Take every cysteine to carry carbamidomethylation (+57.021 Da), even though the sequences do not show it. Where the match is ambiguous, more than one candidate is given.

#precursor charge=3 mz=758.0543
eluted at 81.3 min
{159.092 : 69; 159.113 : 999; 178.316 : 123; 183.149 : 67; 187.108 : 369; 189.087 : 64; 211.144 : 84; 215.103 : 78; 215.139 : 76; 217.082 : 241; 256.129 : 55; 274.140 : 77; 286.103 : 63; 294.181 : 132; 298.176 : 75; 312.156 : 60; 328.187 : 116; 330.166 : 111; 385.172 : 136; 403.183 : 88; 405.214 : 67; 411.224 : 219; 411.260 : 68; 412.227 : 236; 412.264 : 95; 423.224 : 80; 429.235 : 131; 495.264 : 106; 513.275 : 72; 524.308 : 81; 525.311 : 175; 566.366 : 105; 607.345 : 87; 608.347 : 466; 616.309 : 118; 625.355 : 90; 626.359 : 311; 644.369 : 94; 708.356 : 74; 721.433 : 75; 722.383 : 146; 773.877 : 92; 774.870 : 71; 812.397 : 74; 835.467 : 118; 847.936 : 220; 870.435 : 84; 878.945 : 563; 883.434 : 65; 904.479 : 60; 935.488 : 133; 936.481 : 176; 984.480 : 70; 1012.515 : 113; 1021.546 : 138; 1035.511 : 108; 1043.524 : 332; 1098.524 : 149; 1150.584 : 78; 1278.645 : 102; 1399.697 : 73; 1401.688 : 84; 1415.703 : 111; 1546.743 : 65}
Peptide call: none found
Neutral mass: 2271.141 Da

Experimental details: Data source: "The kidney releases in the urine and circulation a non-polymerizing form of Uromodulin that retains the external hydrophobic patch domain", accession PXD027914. Organism: Homo sapiens. Recorded for this sample: method: Orbitrap Fusion Lumos, trypsin digest, EThcD. Protein digestion was performed with trypsin. Fragmentation = HCD.